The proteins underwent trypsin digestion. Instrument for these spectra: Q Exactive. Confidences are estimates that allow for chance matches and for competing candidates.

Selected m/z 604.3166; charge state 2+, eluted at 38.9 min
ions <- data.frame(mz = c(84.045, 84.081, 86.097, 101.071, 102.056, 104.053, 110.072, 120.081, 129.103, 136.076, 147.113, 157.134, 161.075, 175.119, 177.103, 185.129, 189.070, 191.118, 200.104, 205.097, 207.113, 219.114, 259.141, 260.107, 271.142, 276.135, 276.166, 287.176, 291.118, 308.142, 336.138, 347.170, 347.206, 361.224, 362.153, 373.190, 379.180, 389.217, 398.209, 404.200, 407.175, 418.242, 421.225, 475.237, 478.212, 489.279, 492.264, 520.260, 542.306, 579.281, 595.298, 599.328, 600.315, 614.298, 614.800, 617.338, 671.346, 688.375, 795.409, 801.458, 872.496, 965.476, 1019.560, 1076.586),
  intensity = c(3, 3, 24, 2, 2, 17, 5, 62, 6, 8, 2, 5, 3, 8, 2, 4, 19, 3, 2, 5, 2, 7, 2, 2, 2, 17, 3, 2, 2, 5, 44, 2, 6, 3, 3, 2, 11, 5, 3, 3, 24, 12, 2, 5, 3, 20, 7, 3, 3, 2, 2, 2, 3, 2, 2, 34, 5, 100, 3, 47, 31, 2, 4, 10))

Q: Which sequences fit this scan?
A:
* MGFAIAQAAATR (0.99)

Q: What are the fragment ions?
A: y7 (688.375), imm(F) (120.081), y8 (801.458), b3 (336.138), y6 (617.338), y9 (872.496), b4 (407.175), imm(L/I) (86.097), y5 (489.279), b2 (189.070), internal GFA (276.135), imm(M) (104.053), y4 (418.242), a4 (379.180), y11 (1076.586), y1 (175.119), a5 (492.264), internal FA (219.114), y3 (347.206), internal GF (205.097), y7-NH3 (671.346), internal AI-CO (157.134), a3 (308.142), internal GFAI (389.217), internal AI (185.129), y10 (1019.560), y6-NH3 (600.315), b5 (520.260), internal FA-CO (191.118), y2 (276.166), a2 (161.075), imm(Q-NH3) (84.045), imm(Q) (101.071), internal GF-CO (177.103), internal AQ (200.104), internal AQA (271.142), y6-H2O (599.328), y2-NH3 (259.141)

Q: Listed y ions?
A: y1, y2, y3, y4, y5, y6, y7, y8, y9, y10 and y11.